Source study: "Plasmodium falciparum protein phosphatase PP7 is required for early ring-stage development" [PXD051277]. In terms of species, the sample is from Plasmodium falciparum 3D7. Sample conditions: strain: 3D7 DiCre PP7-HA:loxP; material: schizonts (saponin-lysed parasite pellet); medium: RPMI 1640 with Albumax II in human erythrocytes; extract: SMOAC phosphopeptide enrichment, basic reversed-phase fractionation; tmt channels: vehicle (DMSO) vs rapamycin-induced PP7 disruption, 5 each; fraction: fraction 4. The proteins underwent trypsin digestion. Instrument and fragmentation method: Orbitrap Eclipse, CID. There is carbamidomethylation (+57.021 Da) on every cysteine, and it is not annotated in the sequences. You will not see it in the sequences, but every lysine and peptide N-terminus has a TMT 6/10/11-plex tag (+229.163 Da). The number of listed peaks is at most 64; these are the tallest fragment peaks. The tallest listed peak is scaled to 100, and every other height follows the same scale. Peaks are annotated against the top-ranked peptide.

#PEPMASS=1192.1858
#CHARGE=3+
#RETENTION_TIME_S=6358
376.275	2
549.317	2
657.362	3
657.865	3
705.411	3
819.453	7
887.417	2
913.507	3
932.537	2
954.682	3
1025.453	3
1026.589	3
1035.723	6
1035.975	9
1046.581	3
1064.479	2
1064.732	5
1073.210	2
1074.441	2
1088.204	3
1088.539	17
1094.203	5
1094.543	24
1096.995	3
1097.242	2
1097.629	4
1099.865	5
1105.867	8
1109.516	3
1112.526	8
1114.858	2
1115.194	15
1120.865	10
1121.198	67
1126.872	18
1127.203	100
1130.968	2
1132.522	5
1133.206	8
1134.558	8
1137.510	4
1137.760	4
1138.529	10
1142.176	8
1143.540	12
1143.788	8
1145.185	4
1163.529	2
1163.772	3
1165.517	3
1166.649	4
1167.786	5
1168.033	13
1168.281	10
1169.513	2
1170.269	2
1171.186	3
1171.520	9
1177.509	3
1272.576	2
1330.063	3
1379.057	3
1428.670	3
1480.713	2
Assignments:
- 376.275: y(1) +K
- 705.411: y(4) +NNT
- 819.453: y(5) +N
- 932.537: y(6) +I
- 1046.581: y(7) +N
- 1428.670: y(10) +NTS[+79.9663]
- 913.507: b(6)
- 1026.589: b(7) +L
- 1097.629: b(8) +A
- 549.317: b(8)++
- 1130.968: b(16)++
- 1166.649: b(9)-H3PO4
- 657.362: b(10)-H3PO4++
- 1480.713: b(11)-H3PO4
- 657.865: b(10)-H3PO4++ iso1
Leading candidate: NLRNGELAS[+79.9663]FS[+79.9663]YEM[+15.9949]ENTS[+79.9663]NINNNTK
Confidence in the match: 55%
Other possibilities: NLRNGELAS[+79.9663]FS[+79.9663]YEM[+15.9949]ENT[+79.9663]SNINNNTK (prob. 25%)